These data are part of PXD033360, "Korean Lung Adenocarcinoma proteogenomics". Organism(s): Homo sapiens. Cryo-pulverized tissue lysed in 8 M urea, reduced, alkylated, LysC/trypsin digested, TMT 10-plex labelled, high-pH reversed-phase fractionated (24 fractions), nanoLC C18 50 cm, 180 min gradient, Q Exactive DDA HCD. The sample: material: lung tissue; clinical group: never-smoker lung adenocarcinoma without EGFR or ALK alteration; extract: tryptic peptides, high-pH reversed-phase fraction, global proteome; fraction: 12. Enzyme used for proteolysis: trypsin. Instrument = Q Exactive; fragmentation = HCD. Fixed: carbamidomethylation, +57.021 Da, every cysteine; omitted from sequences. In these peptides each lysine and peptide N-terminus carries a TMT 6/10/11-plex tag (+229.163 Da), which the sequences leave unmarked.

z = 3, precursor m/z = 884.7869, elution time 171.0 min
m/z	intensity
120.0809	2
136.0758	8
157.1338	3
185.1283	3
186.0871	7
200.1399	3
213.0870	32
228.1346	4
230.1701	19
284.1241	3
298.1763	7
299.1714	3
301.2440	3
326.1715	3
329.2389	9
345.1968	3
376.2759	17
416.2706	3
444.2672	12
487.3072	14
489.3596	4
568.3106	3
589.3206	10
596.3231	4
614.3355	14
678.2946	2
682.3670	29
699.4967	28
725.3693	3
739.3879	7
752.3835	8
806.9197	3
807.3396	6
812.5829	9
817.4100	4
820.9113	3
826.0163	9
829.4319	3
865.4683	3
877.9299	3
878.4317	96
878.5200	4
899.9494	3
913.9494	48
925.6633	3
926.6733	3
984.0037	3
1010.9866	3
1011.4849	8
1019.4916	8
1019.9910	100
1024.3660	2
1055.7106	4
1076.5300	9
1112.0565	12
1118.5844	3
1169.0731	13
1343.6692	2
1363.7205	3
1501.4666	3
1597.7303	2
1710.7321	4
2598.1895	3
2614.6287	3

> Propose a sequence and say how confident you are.
VMEYINRLDNYDAPDIANIAI
Match confidence: 99%

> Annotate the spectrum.
imm(Y) (136.0758); y2-H2O (185.1283); internal AN (186.0871); internal IN-CO (200.1399); internal PD (213.0870); internal IN (228.1346); intact tag (230.1701); internal DAP (284.1241); internal IAN (299.1714); a1 (301.2440); internal PDI (326.1715); b1 (329.2389); b7++ (568.3106); b3 (589.3206); b9++ (682.3670); b10++ (739.3879); b4 (752.3835); b11++ (820.9113); b5 (865.4683); b12++ (878.4317); b13++ (913.9494); b15-H2O++ (1010.9866); b15-NH3++ (1011.4849); b15++ (1019.9910); b16++ (1076.5300); b17++ (1112.0565); b7-NH3 (1118.5844); b18++ (1169.0731); b9 (1363.7205)

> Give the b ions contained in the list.
b1, b3, b4, b5, b7, b9, b10, b11, b12, b13, b15, b16, b17 and b18.